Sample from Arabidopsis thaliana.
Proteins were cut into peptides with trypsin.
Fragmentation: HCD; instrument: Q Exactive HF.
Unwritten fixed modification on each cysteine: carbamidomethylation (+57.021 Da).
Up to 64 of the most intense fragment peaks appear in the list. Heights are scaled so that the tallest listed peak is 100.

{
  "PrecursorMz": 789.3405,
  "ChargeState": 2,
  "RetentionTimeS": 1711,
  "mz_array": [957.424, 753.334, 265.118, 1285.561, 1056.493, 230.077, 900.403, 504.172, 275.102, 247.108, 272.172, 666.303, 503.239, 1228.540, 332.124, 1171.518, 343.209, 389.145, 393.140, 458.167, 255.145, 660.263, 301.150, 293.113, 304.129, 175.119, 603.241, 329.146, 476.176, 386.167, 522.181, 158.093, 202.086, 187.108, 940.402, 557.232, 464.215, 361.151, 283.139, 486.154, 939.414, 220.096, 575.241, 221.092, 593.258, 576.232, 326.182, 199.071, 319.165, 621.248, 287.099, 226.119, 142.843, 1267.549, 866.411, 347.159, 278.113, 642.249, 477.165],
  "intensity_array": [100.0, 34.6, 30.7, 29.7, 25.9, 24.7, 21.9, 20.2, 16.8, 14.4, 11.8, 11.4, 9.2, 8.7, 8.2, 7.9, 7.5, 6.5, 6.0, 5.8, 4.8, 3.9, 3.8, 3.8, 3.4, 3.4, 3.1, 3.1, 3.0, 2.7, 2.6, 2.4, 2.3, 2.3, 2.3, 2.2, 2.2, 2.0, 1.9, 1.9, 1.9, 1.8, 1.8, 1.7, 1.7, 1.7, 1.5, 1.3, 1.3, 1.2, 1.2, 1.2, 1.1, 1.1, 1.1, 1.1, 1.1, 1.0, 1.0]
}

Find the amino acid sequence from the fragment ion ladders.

The neutral mass is 1576.666 Da for the 2+ precursor at m/z 789.3405.

Start at 19.018 (water plus a proton) and follow the y series from the C-terminus:
y1 175.119: +156.101 = R
y2 272.172: +97.053 = P
y3 343.209: +71.037 = A
y4 503.239: +160.030 = C(+57.02)
y5 666.303: +163.064 = Y
y6 753.334: +87.031 = S
y7 900.403: +147.069 = F
y8 957.424: +57.021 = G
y9 1056.493: +99.069 = V
y10 1171.518: +115.025 = D
y11 1228.540: +57.022 = G
y12 1285.561: +57.021 = G
Gap from the last y ion to MH+: 292.11 = a gap that could be E + Y

The b ladder begins at 1.007 (a proton) and is read from the N-terminus:
b2 293.113: +292.106 = a gap that could be E + Y
b? 522.181: +229.068 = a gap that could be D + N
b? 621.248: +99.067 = V

Reading, N- to C-terminus: <292.106>GGDVGFSYCAPR (unresolved stretches are given as masses).

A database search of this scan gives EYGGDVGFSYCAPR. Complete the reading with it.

292.106: EY, 292.106 by calculation
Its calculated mass is 1576.662 Da, and the precursor gives 1576.666.

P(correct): 0.99
Fragment assignments: y1-17 = 158.093 | y1 = 175.119 | int(YG) = 221.092 | int(GGD) = 230.077 | y2-17 = 255.145 | a2 = 265.118 | y2 = 272.172 | b2-18 = 275.102 | int(YGG) = 278.113 | b2 = 293.113 | y3-17 = 326.182 | int(GGDV) = 329.146 | b3-18 = 332.124 | y3 = 343.209 | b4-18 = 389.145 | int(YGGD) = 393.140 | y4 = 503.239 | b5-18 = 504.172 | b5 = 522.181 | a6 = 593.258 | b6-18 = 603.241 | b6 = 621.248 | b7-18 = 660.263 | y5 = 666.303 | y6 = 753.334 | y7 = 900.403 | y8-18 = 939.414 | y8-17 = 940.402 | y8 = 957.424 | y9 = 1056.493 | y10 = 1171.518 | y11 = 1228.540 | y12-18 = 1267.549 | y12 = 1285.561